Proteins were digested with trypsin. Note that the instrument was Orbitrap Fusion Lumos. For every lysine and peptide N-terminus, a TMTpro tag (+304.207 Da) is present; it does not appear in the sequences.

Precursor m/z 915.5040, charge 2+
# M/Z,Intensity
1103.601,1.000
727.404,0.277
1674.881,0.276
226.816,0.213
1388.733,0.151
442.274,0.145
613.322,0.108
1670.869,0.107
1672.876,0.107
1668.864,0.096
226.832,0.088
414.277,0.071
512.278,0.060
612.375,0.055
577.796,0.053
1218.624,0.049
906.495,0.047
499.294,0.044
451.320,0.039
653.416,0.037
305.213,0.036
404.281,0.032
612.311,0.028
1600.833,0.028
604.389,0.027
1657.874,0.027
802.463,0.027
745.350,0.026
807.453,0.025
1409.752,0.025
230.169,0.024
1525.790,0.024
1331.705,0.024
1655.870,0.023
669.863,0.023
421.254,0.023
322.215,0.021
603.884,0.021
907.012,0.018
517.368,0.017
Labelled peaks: y3 +FVR (421.254), y7 (807.453), y10 +PAQ (1103.601), y11 +D (1218.624), y12 +L (1331.705), y13 +G (1388.733), b1 +H (442.274), b2 +G (499.294), b3 +L (612.375), b4 +D (727.404), b7++ +PAQ (512.278), b8++ +M (577.796), b9++ +A (613.322), b10++ +L (669.863), b11 +A (1409.752), b13 +FV (1655.870), a1 (414.277), prec-H2O++ (906.495), intact tag (305.213)
Plausible peptides:
- HGLDPAQMALAFVR 99%
Chemical formula: C76[13C]7H133N21[15N]2O21S
Precursor mass error: -0.4 ppm
Explained intensity: 64%
Backbone bonds with an ion: 10 of 13
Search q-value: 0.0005
Observed mass: 1828.993 Da
Order not fixed by the main ion series: P5-Q7, F12-V13